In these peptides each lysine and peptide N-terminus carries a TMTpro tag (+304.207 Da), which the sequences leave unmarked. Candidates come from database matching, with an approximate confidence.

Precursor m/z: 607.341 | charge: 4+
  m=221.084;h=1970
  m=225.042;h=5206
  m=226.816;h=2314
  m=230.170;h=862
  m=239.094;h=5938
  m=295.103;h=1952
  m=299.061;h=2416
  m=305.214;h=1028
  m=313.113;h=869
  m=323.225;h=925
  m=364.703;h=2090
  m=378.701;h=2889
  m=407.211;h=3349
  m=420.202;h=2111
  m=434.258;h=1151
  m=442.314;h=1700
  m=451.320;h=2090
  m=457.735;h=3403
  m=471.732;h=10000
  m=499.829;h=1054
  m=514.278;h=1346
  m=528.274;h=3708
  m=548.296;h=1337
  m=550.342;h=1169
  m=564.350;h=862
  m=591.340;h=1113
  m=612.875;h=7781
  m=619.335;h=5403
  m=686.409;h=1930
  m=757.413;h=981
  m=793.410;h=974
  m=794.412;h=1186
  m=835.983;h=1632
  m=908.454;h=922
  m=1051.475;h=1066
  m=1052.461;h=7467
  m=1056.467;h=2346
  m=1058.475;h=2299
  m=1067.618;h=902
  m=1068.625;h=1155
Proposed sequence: ENAHGELFPEDKK (99%)
Modified residues: only the fixed ones; Calculated monoisotopic mass: 2425.3423 Da; Explained intensity: 48%; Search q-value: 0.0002; Protein: Cation transport ATPase, E1-E2 family (Bd2609, Q6MK07); Species: Bdellovibrio bacteriovorus; Precursor neutral mass: 2425.335 Da; Stretches of unproven order: none
Fragment matches:
  m=221.084;h=1970 unassigned
  m=225.042;h=5206 unassigned
  m=226.816;h=2314 unassigned
  m=230.170;h=862 unassigned
  m=239.094;h=5938 unassigned
  m=295.103;h=1952 unassigned
  m=299.061;h=2416 unassigned
  m=305.214;h=1028 whole tag
  m=313.113;h=869 unassigned
  m=323.225;h=925 unassigned
  m=364.703;h=2090 unassigned
  m=378.701;h=2889 b4²⁺
  m=407.211;h=3349 b5²⁺
  m=420.202;h=2111 unassigned
  m=434.258;h=1151 b1
  m=442.314;h=1700 y2²⁺
  m=451.320;h=2090 y1
  m=457.735;h=3403 unassigned
  m=471.732;h=10000 b6²⁺
  m=499.829;h=1054 y3²⁺
  m=514.278;h=1346 unassigned
  m=528.274;h=3708 b7²⁺
  m=548.296;h=1337 b2
  m=550.342;h=1169 unassigned
  m=564.350;h=862 y4²⁺
  m=591.340;h=1113 a3
  m=612.875;h=7781 y5²⁺
  m=619.335;h=5403 b3
  m=686.409;h=1930 y6²⁺
  m=757.413;h=981 unassigned
  m=793.410;h=974 unassigned
  m=794.412;h=1186 unassigned
  m=835.983;h=1632 y9²⁺
  m=908.454;h=922 unassigned
  m=1051.475;h=1066 unassigned
  m=1052.461;h=7467 unassigned
  m=1056.467;h=2346 unassigned
  m=1058.475;h=2299 unassigned
  m=1067.618;h=902 unassigned
  m=1068.625;h=1155 unassigned

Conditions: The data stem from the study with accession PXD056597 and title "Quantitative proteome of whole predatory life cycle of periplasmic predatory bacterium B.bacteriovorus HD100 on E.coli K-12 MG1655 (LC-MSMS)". The analysed material came from Bdellovibrio bacteriovorus HD100. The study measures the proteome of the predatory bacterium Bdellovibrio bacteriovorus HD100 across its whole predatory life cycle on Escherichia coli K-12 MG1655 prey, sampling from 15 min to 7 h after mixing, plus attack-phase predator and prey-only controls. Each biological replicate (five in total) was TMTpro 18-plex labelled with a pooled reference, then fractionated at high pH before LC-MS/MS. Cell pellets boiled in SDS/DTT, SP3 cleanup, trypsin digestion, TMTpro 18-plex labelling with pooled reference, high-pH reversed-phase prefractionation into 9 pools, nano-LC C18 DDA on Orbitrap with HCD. Sample conditions: strain: HD100 and K-12 MG1655; material: cell pellet; genotype: wild type; medium: Ca/HEPES buffer. Protein digestion was performed with trypsin. The data come from Orbitrap Fusion Lumos.